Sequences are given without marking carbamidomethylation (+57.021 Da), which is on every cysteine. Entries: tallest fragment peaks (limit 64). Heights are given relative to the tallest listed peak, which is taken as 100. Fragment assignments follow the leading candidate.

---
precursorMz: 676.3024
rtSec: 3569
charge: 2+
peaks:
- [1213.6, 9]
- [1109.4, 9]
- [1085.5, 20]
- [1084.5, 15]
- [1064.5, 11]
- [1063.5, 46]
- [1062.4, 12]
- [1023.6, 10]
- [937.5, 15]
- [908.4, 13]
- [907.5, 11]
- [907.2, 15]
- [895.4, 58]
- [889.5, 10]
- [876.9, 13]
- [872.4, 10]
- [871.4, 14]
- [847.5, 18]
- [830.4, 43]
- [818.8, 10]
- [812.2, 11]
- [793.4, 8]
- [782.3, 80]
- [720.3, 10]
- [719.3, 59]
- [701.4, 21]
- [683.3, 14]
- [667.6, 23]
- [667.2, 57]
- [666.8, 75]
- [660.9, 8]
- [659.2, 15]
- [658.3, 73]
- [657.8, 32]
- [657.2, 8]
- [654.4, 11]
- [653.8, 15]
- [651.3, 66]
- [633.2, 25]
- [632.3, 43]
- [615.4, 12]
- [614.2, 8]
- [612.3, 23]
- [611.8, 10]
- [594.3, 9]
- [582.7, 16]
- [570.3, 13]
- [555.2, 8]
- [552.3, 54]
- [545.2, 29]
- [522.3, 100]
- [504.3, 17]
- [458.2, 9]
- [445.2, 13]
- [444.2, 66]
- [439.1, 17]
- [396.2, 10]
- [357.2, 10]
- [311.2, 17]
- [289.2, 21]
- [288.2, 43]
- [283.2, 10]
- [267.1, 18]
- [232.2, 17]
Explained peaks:
311.2: b4-H2O
504.3: y4-H2O
522.3: y4
552.3: b6-H2O
570.3: b6
611.8: y11 2+
651.3: y5
666.8: precursor-H2O 2+
683.3: b7-H2O
701.4: b7
782.3: y6
830.4: b8
895.4: y7
1023.6: y8
ID: EAGAQLMEPM(ox)MK
P(correct): 50%
Competing matches: EAGAQLMEPMM(ox)K (prob. 45%)
Organism: Prymnesium parvum
Measured neutral mass: 1350.590 Da

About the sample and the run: The sample was obtained from Prymnesium parvum. Lyophilized cells lysed in urea/SDS buffer, sonicated, reduced (DTT), alkylated (IAA), trypsin digested; nanoLC C18 (150 mm) 183-min gradient, Orbitrap Fusion positive mode, data-dependent HCD with ion-trap MS2. Sample conditions: strain: 12B1; material: lyophilized cell pellet; extract: tryptic peptides (urea/SDS lysate). Peptides were generated by digestion with trypsin. Fragment spectra were generated by CID and measured on Orbitrap Fusion. Expect fragment mass errors of up to 0.5 m/z.